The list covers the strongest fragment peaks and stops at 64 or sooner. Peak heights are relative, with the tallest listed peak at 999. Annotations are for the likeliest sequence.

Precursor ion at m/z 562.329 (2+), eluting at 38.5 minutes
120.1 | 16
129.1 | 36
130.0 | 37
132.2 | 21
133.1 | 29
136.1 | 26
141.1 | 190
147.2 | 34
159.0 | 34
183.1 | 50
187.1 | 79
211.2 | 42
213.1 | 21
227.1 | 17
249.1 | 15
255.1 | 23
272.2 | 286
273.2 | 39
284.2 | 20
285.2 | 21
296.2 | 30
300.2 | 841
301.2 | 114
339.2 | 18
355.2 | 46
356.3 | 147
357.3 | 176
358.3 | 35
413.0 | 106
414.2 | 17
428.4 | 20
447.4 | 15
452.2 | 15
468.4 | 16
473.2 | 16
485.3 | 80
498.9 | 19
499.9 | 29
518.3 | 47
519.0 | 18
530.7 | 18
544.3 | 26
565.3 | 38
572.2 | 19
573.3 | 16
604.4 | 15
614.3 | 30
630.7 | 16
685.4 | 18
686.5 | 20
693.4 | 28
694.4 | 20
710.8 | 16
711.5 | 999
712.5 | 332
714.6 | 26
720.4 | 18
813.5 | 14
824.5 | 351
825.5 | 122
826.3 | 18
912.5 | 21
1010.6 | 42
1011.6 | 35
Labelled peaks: y1 +K at 147.2, y3 +PI at 357.3, y5 +GA at 485.3, y6 +E at 614.3, y7 +P at 711.5, y7++ at 356.3, y8 +I at 824.5, y8++ at 413.0, y9 +W at 1010.6, b2 +IW at 300.2, y1-H2O at 129.1, y1-NH3 at 130.0, y7-H2O at 693.4, a2 at 272.2, Imm-W at 159.0, y3 isotope at 358.3, y7 isotope at 712.5, y8 isotope at 825.5
Proposed sequence: IWIPEGAPIK
Estimated probability: 0.99
Lower-ranked matches: none in contention
Modified residues: none | Share of listed intensity explained: 73% | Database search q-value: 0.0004 | Source protein: cellulase (Ccel_0429, B8I5Z5) | Protein's organism: Ruminiclostridium cellulolyticum | Precursor neutral mass: 1122.643 Da | Order not fixed by the main ion series: G6-A7, P8-I9

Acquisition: Conditions of this sample: organism: Ruminiclostridium cellulolyticum + Desulfovibrio vulgaris + Methanospirillum hungatei + Methanosaeta concilii; strain: H10 + Hildenborough + JF-1 + GP6; material: cells (quad-culture cell pellet); medium: modified VM medium with 10 g/L cellulose. The digestion used trypsin. Note that the data were acquired on LTQ Orbitrap Elite with HCD fragmentation. Fragment tolerance: 0.5 m/z.